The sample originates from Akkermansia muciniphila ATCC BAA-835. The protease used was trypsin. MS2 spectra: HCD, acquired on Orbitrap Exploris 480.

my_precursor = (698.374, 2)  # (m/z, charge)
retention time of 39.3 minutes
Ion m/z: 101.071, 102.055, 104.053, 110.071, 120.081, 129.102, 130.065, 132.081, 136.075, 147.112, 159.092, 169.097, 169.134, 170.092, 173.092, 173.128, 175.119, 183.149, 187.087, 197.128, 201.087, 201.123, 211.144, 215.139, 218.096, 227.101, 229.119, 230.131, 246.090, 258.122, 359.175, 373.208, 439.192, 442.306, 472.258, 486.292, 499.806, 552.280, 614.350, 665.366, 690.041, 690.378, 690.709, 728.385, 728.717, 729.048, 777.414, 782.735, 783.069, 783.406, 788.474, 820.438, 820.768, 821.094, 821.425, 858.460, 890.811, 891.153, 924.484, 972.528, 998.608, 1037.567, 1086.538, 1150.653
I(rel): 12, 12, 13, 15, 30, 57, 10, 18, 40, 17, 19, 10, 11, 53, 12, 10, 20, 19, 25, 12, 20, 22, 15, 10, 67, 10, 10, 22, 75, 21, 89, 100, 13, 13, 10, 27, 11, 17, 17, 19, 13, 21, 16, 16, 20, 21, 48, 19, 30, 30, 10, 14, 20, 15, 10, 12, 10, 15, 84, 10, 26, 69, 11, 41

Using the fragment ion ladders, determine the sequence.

Precursor m/z = 698.374, charge = 2+, neutral mass = 1394.733 Da.

y ions, from the C-terminus, starting at water plus a proton (19.018):
y1 147.112: +128.094 = K
y3 373.208: +226.096 = possibly E + P (order not shown)
y4 486.292: +113.084 = L/I
y5 614.350: +128.058 = Q
y6 777.414: +163.064 = Y
y7 924.484: +147.070 = F
y8 1037.567: +113.083 = L/I
y9 1150.653: +113.086 = L/I
The gap from the last y ion to the whole peptide (MH+) is 245.09, which corresponds to possibly M + N (order not shown)

Take a proton (1.007) as the start and read the b series from the N-terminus:
b2 246.090: +245.083 = possibly M + N (order not shown)
b3 359.175: +113.085 = L/I
b4 472.258: +113.083 = L/I

Result: [245.083 Da]LLFYQL[226.096 Da]K, incomplete where a mass is shown. Leu and Ile weigh the same, so both are written L.

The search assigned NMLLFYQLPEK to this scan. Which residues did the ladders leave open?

245.083: NM, 245.083 by calculation
226.096: PE, 226.095 by calculation
The peptide's calculated mass is 1394.727 Da.

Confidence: confident, 99%
Assigned peaks:
- Q immonium, 101.07
- E immonium, 102.06
- M immonium, 104.05
- F immonium, 120.08
- y1-H2O, 129.10
- Y immonium, 136.08
- y1, 147.11
- LP-CO internal, 183.15
- LP internal, 211.14
- a2, 218.10
- PE internal, 227.10
- b2, 246.09
- b3, 359.18
- y3, 373.21
- b4, 472.26
- y4, 486.29
- LFYQ internal, 552.28
- y5, 614.35
- y6, 777.41
- y7, 924.48
- y8, 1037.57
- y9, 1150.65